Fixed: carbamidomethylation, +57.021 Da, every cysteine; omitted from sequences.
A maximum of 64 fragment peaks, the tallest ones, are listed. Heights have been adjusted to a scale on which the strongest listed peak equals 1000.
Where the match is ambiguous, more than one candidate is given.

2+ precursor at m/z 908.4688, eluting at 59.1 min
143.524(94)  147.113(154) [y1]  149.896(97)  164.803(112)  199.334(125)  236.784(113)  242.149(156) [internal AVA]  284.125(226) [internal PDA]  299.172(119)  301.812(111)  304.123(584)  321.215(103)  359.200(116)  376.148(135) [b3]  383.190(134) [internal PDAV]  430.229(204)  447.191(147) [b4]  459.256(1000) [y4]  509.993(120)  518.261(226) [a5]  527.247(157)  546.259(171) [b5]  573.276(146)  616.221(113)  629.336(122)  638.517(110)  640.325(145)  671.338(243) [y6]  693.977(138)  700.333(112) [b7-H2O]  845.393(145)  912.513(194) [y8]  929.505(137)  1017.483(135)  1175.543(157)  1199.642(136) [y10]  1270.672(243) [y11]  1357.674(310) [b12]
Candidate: YPDAVATWLKPDPSQK [0.99]
Chemical formula: C84H126N20O25 | Calculated mass: 1814.9203 Da | Error: +1.5 ppm | Bond coverage: 8 of 15 | Order not shown by the fragments: Y1-D3, T7-W8, L9-K10, P11-D12, P13-Q15

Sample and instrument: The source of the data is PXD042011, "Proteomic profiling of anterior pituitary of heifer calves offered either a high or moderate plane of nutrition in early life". The sample derives from Bos taurus. The sample: material: anterior pituitary; time: 21 weeks of age. The peptides result from digestion with trypsin. The spectra come from Q Exactive HF, and fragmentation was by HCD.